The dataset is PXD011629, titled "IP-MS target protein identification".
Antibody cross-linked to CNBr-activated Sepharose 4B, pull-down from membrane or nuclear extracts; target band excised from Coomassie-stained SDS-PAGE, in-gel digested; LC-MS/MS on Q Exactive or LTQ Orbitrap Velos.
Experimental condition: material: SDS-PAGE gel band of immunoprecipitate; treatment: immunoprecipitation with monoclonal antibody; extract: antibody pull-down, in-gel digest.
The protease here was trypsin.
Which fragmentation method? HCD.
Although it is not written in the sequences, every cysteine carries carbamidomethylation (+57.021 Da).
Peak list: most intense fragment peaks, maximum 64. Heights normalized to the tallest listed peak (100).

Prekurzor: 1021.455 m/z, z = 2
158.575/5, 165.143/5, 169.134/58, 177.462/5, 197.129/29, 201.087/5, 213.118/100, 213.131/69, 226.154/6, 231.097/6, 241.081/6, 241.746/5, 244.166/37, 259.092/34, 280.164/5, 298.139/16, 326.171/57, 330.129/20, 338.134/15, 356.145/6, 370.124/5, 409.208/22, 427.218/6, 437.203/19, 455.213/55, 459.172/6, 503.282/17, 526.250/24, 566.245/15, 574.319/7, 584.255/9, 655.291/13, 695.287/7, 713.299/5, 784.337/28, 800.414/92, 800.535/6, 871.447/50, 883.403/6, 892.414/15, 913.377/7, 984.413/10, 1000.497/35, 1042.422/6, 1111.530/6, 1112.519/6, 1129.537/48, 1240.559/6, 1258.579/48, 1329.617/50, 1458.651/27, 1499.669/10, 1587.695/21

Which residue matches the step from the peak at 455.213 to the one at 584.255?
Observed difference: 129.042. Matching residue: glutamate (E). Residue mass: 129.043.

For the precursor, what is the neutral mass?
Applying (m/z − 1.00728) × 2 yields 2040.895 Da.

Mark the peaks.
800.414 → y8
169.134 → int(PV-CO)
326.171 → int(EPV)
455.213 → b4
1329.617 → y13
871.447 → y9
1258.579 → y12
1129.537 → y11
244.166 → y2
1000.497 → y10
259.092 → b2
197.129 → int(PV)
784.337 → b7
1458.651 → y14
526.250 → int(PVEEA)
1587.695 → y15
330.129 → int(EEA)
437.203 → b4-H2O
503.282 → y5
298.139 → int(EAP)
338.134 → b3-H2O
566.245 → b5-H2O
892.414 → y17^2+
655.291 → int(PVEEAE)
584.255 → b5
695.287 → b6-H2O
574.319 → y6
913.377 → b8
356.145 → b3
459.172 → int(EEAE)
427.218 → a4
1042.422 → b9
1111.530 → y11-H2O
241.081 → b2-H2O
1240.559 → y12-H2O
231.097 → a2
226.154 → y2-H2O
1112.519 → y11-NH3
883.403 → y17-H2O^2+
201.087 → int(EA)
713.299 → b6

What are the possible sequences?
EEPVEEAEEEAPEASTAPK 99%

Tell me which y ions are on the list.
y2, y5, y6, y8, y9, y10, y11, y12, y13, y14, y15 and y17.

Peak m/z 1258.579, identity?
Peak m/z 1258.579 -> y12: the last 12 residues (EEEAPEASTAPK), charge 1+.

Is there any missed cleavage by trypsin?
It has none.